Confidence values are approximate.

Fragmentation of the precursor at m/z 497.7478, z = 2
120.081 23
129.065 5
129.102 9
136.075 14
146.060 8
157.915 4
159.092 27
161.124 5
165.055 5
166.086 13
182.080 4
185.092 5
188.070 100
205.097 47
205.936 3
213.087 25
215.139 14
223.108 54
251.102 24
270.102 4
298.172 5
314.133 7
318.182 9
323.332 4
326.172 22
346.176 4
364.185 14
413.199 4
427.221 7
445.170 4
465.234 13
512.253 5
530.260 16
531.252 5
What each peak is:
205.097 y1
318.182 y2
530.260 y4
251.102 b2
364.185 b3
465.234 b4
512.253 y4-H2O
346.176 b3-H2O
223.108 a2
185.092 internal PD-CO
213.087 internal PD
215.139 internal LT
314.133 internal TPD
326.172 internal PDL
427.221 internal LTPD
136.075 imm(Y)
159.092 imm(W)
Candidate: SYLTPDLW
Match confidence: confident, 98%
Calculated mass: 993.4807 Da
Bond coverage: 5 of 7
Measured neutral mass: 993.481 Da
Stretches of unproven order: S1-Y2, P5-D6

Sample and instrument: The sample originates from Homo sapiens. Experimental condition: strain: HEK 293T; extract: chymotrypsin digest. The sample was digested using chymotrypsin. These are HCD spectra acquired on Q Exactive.